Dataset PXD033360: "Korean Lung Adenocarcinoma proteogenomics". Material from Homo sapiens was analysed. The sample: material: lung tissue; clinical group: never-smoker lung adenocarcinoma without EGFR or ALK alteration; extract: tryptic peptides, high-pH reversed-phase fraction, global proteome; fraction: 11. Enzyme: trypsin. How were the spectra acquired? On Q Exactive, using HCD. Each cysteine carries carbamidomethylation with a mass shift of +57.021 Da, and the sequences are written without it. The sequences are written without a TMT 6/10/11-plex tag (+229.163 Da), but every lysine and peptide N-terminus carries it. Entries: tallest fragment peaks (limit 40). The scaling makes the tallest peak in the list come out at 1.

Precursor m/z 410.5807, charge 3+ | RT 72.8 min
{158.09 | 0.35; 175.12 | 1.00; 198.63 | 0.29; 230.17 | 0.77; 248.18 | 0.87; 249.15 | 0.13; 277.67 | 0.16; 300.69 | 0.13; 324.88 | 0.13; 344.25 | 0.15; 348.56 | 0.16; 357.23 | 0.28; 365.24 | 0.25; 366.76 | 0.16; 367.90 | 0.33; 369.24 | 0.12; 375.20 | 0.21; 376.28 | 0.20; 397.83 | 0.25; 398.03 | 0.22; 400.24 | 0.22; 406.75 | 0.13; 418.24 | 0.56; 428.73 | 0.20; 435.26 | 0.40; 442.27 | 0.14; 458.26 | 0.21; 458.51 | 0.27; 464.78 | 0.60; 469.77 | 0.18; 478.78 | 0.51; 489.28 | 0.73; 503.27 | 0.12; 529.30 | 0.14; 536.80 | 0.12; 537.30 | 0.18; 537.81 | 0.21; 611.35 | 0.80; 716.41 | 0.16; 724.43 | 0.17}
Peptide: RQGGLAGSVR
Certainty: 0.99
Alternatives: none close
Chemical formula: C48[13C]4H93N18[15N]O15 | Share of listed intensity explained: 50% | Source protein: Caveolae-associated protein 3 (CAVIN3, Q969G5) | Protein's organism: Homo sapiens | Precursor neutral mass: 1228.720 Da
Peak annotations: 175.12 y1, 418.24 y4, 489.28 y5, 716.41 y8, 406.75 b6 2+, 435.26 b7 2+, 478.78 b8 2+, 158.09 y1-NH3, 249.15 b2-NH3 2+, 277.67 b3-NH3 2+, 611.35 b4-NH3, 724.43 b5-NH3, 469.77 b8-H2O 2+, 230.17 tag ion